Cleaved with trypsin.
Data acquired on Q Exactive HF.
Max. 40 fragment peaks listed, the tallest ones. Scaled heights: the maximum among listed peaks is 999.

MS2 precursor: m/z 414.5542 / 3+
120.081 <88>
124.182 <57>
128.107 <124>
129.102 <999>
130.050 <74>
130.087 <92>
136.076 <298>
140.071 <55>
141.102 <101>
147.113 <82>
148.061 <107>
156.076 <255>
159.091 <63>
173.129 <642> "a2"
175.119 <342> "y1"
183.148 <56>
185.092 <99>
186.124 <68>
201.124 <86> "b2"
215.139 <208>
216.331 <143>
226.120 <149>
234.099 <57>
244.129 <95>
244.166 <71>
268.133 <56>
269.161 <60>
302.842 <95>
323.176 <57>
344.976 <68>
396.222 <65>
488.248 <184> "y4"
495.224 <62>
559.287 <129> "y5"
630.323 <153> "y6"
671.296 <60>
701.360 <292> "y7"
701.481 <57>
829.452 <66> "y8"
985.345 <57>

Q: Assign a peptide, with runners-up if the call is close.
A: SIPDKAAAPSER
Confidence: 0.99
Runners-up: none in contention

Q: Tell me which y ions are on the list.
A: y1, y4, y5, y6, y7 and y8.

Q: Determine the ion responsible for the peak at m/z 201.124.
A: m/z 201.124: b2, the first 2 residues (SI), charge 1+.

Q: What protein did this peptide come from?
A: AMP-activated protein kinase glycogen-binding domain-containing protein (IFM60648_04955, A0ABQ1AAE9, Aspergillus lentulus), residues 499 to 510 (shared; other genes: 2).

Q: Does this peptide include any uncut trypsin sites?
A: Yes; the enzyme missed 1, after K5.